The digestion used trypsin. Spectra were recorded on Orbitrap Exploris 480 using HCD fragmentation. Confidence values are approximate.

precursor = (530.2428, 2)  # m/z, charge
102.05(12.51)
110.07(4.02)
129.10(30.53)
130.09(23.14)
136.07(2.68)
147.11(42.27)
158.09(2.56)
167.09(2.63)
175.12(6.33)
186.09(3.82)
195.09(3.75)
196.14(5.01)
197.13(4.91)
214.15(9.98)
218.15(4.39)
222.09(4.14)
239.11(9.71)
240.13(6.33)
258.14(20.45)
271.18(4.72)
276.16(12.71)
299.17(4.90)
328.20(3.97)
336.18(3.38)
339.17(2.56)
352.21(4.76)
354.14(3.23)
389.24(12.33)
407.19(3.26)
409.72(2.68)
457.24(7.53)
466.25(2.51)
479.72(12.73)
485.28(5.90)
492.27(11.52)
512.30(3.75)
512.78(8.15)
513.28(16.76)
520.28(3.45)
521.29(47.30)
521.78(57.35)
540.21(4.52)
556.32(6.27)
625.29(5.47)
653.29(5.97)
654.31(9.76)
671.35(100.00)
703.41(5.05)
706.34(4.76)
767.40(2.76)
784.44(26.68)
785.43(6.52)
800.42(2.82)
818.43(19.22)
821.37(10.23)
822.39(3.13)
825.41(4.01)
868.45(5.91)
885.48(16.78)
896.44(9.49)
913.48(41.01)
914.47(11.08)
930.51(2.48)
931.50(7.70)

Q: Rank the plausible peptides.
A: THDADLMEK, almost certain

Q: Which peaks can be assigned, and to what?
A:
- 102.05: imm. E
- 110.07: imm. H
- 129.10: y1-H2O
- 130.09: y1-NH3
- 147.11: y1
- 239.11: b2
- 258.14: y2-H2O
- 276.16: y2
- 354.14: b3
- 407.19: y3
- 479.72: y8++
- 520.28: y4
- 540.21: b5
- 625.29: a6
- 653.29: b6
- 706.34: y6
- 821.37: y7

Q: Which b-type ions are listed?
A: b2, b3, b5 and b6.

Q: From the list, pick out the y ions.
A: y1, y2, y3, y4, y6, y7 and y8.

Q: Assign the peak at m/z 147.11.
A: The peak at m/z 147.11 is y1: the last residue (K), charge 1+.